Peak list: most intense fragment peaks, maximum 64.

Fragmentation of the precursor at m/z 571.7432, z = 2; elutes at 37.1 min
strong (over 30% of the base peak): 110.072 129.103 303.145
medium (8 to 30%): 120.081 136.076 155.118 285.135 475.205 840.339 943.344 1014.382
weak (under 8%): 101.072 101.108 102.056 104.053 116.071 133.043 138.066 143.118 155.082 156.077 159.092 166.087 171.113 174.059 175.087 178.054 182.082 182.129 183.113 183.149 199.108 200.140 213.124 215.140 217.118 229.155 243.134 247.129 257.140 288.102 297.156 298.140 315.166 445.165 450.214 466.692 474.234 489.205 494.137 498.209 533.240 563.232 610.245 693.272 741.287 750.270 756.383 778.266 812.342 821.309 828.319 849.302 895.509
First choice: KADSMC(+57.02)FHF (prob. 99%)
Modified residues: carbamidomethylation on C6
Formula: C50H71N13O14S2
Monoisotopic mass: 1141.4685 Da
Mass error: +2.9 ppm
Share of listed intensity explained: 57%
Bonds covered: 8 of 8
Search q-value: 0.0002
Order taken from the database: none
Matched peaks:
y1 166.087
y2 303.145
y3 450.214
y4 610.245
y5 741.287
y6 828.319
y7 943.344
y8 1014.382
b2 200.140
b3 315.166
b5 533.240
b6 693.272
b7 840.339
b8 2+ 489.205
y2-H2O 285.135
b2-H2O 182.129
b2-NH3 183.113
b3-H2O 297.156
b3-NH3 298.140
a1 101.108
a7 812.342
p-NH3 2+ 563.232
internal C(+57.02)FH 445.165
internal DSMC(+57.02) 494.137
immonium M 104.053
immonium H 110.072
immonium F 120.081
immonium C(cam) 133.043

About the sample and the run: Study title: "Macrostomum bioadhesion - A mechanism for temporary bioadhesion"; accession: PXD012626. Sample from Macrostomum lignano. Recorded for this sample: strain: DV1; material: tail tissue; extract: deglycosylated. Digest: Lys-N. Mass spectrometer Q Exactive, fragmentation HCD.